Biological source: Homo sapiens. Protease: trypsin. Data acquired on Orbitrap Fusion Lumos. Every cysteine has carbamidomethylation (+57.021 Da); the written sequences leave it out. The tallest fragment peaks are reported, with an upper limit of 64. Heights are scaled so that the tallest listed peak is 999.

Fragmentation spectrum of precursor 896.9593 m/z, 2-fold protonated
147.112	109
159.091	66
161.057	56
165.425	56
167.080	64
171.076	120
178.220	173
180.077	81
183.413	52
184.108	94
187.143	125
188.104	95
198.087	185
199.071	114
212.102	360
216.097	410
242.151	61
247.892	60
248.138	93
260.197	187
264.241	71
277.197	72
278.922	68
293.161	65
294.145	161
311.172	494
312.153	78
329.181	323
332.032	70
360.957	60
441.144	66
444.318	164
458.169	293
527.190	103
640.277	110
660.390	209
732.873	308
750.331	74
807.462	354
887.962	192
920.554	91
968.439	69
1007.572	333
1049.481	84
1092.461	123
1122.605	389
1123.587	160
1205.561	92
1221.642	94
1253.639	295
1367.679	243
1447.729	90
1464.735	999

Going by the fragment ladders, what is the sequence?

The 2+ precursor ion, m/z 896.9593, has neutral mass 1791.904 Da.

y ladder, read from the C-terminal end, beginning with water plus a proton (19.018):
y1 147.112: +128.094 = K
y2 260.197: +113.085 = L/I
y4 444.318: +184.121 = a gap consistent with A + L/I
y6 660.390: +216.072 = a gap consistent with D + T, or E + S
y7 807.462: +147.072 = F
y8 920.554: +113.092 = L/I
y9 1007.572: +87.018 = S
y10 1122.605: +115.033 = D
y11 1253.639: +131.034 = M
y12 1367.679: +114.040 = N
y13 1464.735: +97.056 = P
Remaining mass between the last y ion and MH+: 328.18 = an unread stretch

b-ion series, N-terminus onward, starting at 1.007 (a proton):
b2 216.097: +215.090 = a gap consistent with N + T, or Q + S
b3 329.181: +113.084 = L/I

So far the sequence reads [gap 215.090]LPNMDSLF[gap 216.072][gap 184.121]LK, with masses in place of the unread parts. Any L could be I.

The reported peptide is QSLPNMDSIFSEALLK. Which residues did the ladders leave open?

215.090 = QS (calculated 215.091)
216.072 = SE (calculated 216.075)
184.121 = AL (calculated 184.121)
The peptide's calculated mass is 1791.908 Da.

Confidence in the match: very high, 99%
Annotated peaks: 1464.735 = y13 | 311.172 = b3-H2O | 216.097 = b2 | 1122.605 = y10 | 212.102 = int. PN | 807.462 = y7 | 1007.572 = y9 | 329.181 = b3 | 732.873 = y13++ | 1253.639 = y11 | 458.169 = int. PNMD | 1367.679 = y12 | 660.390 = y6 | 887.962 = precursor-H2O++ | 260.197 = y2 | 198.087 = b2-H2O | 444.318 = y4 | 199.071 = b2-NH3 | 147.112 = y1 | 188.104 = a2 | 184.108 = int. PN-CO | 920.554 = y8 | 1447.729 = y13-NH3 | 312.153 = b3-NH3 | 968.439 = b9-H2O